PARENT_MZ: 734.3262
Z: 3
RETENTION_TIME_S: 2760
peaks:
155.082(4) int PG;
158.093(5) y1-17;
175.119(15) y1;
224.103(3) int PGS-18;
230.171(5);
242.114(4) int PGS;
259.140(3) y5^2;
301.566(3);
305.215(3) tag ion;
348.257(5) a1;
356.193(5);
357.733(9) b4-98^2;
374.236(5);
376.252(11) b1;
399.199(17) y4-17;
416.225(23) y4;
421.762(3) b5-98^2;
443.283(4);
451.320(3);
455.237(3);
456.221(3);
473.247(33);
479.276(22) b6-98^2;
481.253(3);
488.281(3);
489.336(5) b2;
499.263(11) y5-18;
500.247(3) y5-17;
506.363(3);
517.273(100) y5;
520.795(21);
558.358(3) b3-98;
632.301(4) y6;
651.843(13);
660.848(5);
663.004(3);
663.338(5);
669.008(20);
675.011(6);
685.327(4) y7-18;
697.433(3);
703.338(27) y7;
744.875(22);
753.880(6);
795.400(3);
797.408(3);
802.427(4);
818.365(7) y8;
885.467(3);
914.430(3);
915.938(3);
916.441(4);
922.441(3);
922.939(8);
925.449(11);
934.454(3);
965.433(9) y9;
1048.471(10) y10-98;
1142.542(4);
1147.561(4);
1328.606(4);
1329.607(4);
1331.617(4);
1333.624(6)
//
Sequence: [TMTpro]-ALS[Phospho]RQDT[Phospho]FDADTPGSR
Match confidence: almost certain
Modified residues: a TMTpro tag on the N-terminus, phosphorylation on S3 and phosphorylation on T7
Molecular formula: C79[13C]7H140N24[15N]2O37P2
Intensity explained: 55%
Cleavages seen: 9 of 15
Species: Mus musculus
Precursor neutral mass: 2199.957 Da

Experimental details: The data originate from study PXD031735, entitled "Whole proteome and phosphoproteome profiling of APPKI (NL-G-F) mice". The sample was prepared from Mus musculus. Digestion enzyme: trypsin. These are HCD spectra acquired on Q Exactive HF.